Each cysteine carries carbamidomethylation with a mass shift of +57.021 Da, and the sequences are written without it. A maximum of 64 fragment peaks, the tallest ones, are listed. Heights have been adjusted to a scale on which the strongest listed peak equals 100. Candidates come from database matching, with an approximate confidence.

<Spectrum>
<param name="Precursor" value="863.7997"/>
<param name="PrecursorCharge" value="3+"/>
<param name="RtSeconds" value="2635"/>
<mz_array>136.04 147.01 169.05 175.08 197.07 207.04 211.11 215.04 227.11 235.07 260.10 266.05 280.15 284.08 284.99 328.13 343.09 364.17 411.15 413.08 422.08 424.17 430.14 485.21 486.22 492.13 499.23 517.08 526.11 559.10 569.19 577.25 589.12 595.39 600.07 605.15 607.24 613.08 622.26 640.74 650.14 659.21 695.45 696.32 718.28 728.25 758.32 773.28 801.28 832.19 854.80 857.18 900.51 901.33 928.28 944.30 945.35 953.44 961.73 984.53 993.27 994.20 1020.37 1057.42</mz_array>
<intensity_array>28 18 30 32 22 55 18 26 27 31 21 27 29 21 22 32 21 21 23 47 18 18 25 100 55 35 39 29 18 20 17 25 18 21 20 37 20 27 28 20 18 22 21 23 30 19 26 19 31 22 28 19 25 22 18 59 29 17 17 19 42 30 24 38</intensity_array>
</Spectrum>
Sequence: AYEAGIILLNTILM(+15.99)LSEQDPQLK (prob. 99%)
Modified residues: oxidation on M14
Error: +0.0 ppm
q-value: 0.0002
Species: Drosophila melanogaster
Observed mass: 2588.377 Da
Assignments:
ion	m/z
Imm-Y	136.04
y1	147.01
a2	207.04
b2	235.07
y2	260.10
b3	364.17
y4	485.21
b5	492.13
b6	605.15
y11++	659.21
b7	718.28
y6	728.25
y7	857.18
y8	944.30
y8 M+1	945.35
y17++	993.27
y9	1057.42

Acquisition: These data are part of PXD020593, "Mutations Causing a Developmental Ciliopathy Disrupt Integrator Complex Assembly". Species in the dataset: Drosophila melanogaster and Homo sapiens. Sample conditions: strain: S2. The sample was digested using trypsin. MS used: Orbitrap Fusion. Fragments were measured at unit resolution, so match them within 0.5 m/z.